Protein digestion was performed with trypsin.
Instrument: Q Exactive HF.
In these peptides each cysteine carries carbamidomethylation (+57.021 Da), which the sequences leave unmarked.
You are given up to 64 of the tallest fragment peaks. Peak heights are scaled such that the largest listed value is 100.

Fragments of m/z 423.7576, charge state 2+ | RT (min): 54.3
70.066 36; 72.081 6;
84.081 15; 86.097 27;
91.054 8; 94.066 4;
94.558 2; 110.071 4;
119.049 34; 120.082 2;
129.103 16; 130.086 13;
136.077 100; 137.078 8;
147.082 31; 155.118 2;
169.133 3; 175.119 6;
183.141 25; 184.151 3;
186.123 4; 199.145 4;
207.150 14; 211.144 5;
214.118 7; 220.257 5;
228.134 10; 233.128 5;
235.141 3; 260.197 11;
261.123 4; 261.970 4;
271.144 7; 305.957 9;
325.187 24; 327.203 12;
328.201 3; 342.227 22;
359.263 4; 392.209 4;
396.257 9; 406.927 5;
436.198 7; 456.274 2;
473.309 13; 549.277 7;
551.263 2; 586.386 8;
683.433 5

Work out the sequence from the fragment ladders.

Taking the precursor at m/z 423.7576 with its charge of 2+, we get a neutral mass of 845.501 Da.

y series, read from the C-terminus, beginning at water plus a proton (19.018):
y2 260.197: +241.179 = maybe K + L/I; order not shown
y3 359.263: +99.066 = V
y4 473.309: +114.046 = N
y5 586.386: +113.077 = L/I
y6 683.433: +97.047 = P
Going from the last y ion to the whole peptide (MH+): 163.07 = Y

So far the sequence reads YPLNV[241.179 Da], with masses in place of the unread parts. Leu and Ile weigh the same, so both are written L.

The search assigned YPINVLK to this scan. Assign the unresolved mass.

241.179 Da is LK, whose residues add up to 241.179.
Whole peptide: calculated 845.501 Da, measured 845.501.

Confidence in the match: 99%
Interpreted peaks:
* 70.07 = imm(P)
* 72.08 = imm(V)
* 84.08 = imm(K-NH3)
* 86.10 = imm(L/I)
* 129.10 = y1-H2O
* 130.09 = y1-NH3
* 136.08 = imm(Y)
* 186.12 = int NV-CO
* 211.14 = int PI
* 214.12 = int NV
* 228.13 = int IN
* 233.13 = a2
* 260.20 = y2
* 261.12 = b2
* 325.19 = int PIN
* 327.20 = int INV
* 342.23 = y6^2
* 359.26 = y3
* 456.27 = y4-NH3
* 473.31 = y4
* 586.39 = y5
* 683.43 = y6